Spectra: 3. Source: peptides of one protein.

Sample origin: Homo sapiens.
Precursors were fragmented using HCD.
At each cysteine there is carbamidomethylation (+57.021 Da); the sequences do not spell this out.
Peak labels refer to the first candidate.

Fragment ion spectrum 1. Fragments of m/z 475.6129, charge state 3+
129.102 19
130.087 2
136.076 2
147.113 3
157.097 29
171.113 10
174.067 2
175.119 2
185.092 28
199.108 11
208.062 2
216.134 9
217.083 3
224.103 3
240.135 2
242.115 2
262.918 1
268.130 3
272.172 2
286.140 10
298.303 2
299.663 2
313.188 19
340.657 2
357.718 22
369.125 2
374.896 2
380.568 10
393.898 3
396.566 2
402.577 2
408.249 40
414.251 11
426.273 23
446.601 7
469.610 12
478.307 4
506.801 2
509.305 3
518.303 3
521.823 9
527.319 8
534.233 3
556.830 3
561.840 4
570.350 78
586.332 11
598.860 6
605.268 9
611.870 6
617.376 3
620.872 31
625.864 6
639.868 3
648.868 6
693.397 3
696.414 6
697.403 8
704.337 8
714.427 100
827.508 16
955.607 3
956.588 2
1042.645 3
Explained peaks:
mz,ion
147.113,y(1)+
518.303,y(4)+
617.376,y(5)+
714.427,y(6)+
357.718,y(6)++
827.508,y(7)+
955.607,y(8)+
478.307,y(8)++
1042.645,y(9)+
521.823,y(9)++
570.350,y(10)++
380.568,y(10)+++
620.872,y(11)++
414.251,y(11)+++
446.601,y(12)+++
185.092,b(2)+
286.140,b(3)+
299.663,b(6)++
639.868,b(12)++
129.102,y(1)-H2O+
130.087,y(1)-NH3+
696.414,y(6)-H2O+
697.403,y(6)-NH3+
561.840,y(10)-NH3++
611.870,y(11)-H2O++
268.130,b(3)-H2O+
693.397,b(7)-H2O+
157.097,a(2)+
469.610,precursor-H2O+++
171.113,internal PT-CO
199.108,internal PT
216.134,internal SK
313.188,internal PSK
426.273,internal PSKI
Possible identities:
1) SPTPSKIPVRSQK (confidence 99%)

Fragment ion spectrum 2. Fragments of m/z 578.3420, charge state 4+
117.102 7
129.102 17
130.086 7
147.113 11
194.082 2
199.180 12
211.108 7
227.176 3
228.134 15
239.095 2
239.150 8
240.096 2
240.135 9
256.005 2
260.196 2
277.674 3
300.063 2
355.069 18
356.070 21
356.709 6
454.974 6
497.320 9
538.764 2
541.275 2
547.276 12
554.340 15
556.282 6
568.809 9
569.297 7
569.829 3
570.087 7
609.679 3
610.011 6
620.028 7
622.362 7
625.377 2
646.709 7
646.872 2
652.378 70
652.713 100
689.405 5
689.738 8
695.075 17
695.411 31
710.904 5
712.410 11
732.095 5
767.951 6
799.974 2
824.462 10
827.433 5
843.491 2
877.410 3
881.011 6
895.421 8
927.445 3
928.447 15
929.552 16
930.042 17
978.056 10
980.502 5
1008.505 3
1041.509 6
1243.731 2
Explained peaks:
mz,ion
147.113,y(1)+
497.320,y(4)+
554.340,y(5)+
277.674,y(5)++
625.377,y(6)+
712.410,y(7)+
356.709,y(7)++
827.433,y(8)+
646.872,y(12)++
710.904,y(13)++
824.462,y(15)++
881.011,y(16)++
620.028,y(17)+++
978.056,y(18)++
652.378,y(18)+++
695.075,y(19)+++
228.134,b(2)+
799.974,b(14)++
843.491,b(15)++
689.738,b(19)+++
129.102,y(1)-H2O+
130.086,y(1)-NH3+
211.108,b(2)-NH3+
652.713,y(18)+++ iso1
695.411,y(19)+++ iso1
Possible identities:
1) VQKPPLNIQRPLVDSAGPRPK (confidence 99%)

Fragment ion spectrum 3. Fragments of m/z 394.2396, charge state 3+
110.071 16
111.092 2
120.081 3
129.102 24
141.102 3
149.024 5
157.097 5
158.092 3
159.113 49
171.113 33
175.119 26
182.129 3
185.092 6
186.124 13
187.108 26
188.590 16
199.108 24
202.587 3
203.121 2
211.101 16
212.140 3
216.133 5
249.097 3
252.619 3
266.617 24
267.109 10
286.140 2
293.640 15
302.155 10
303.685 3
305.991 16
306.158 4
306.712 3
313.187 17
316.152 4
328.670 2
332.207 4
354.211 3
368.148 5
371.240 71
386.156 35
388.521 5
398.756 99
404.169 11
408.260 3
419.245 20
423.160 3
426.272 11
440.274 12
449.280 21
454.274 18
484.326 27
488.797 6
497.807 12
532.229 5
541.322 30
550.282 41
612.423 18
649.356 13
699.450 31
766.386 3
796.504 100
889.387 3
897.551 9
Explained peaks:
mz,ion
175.119,y(1)+
371.240,y(3)+
186.124,y(3)++
484.326,y(4)+
612.423,y(5)+
306.712,y(5)++
699.450,y(6)+
796.504,y(7)+
398.756,y(7)++
897.551,y(8)+
449.280,y(8)++
497.807,y(9)++
332.207,y(9)+++
541.322,y(10)++
187.108,b(2)+
158.092,y(1)-NH3+
354.211,y(3)-NH3+
440.274,y(8)-H2O++
488.797,y(9)-H2O++
159.113,a(2)+
157.097,internal SP-CO
171.113,internal PT-CO
185.092,internal SP
199.108,internal PT
216.133,internal SK
286.140,internal SPT
313.187,internal PSK
426.272,internal PSKI
Possible identities:
1) VSPTPSKIPVR (confidence 99%)

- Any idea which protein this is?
  Tastin (TROAP, Q12815).

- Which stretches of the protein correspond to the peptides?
  VSPTPSKIPVR (15-25), SPTPSKIPVRSQK (16-28), VQKPPLNIQRPLVDSAGPRPK (51-71).

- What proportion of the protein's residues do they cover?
  They cover 4% of the protein, 35 of its 778 residues.